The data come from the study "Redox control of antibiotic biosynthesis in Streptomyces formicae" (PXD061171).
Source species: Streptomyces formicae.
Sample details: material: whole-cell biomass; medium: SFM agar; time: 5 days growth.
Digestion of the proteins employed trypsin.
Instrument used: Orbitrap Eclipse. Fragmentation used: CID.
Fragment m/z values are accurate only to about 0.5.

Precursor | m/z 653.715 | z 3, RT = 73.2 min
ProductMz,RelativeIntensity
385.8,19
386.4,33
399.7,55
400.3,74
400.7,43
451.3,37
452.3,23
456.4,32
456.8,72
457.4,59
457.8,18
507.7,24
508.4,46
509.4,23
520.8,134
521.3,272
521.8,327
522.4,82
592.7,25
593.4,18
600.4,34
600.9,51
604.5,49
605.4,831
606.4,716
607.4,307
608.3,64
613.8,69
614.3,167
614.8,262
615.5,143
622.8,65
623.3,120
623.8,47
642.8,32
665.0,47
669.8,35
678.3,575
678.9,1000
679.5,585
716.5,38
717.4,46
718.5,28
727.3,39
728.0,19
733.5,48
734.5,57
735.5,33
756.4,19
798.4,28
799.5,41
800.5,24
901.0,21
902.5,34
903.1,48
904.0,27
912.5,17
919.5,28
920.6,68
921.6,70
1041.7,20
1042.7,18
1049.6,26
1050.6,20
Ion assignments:
ion	m/z
y9^2	678.9
y3	605.4
b7^2	521.3
b8^2	614.3
b3	604.5
y4	733.5
y2	508.4
y1	451.3
b6^2	456.4
b5	798.4
y5	919.5
Assignment: (tmtpro)-SVIGHLEWQPGK(tmtpro) [99%]
Formula: C78[13C]14H145N19[15N]4O23
Theoretical neutral mass: 1958.1235 Da
Bond coverage: 8 of 11
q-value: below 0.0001
Neutral mass: 1958.123 Da
Order not shown by the fragments: S1-I3, G4-H5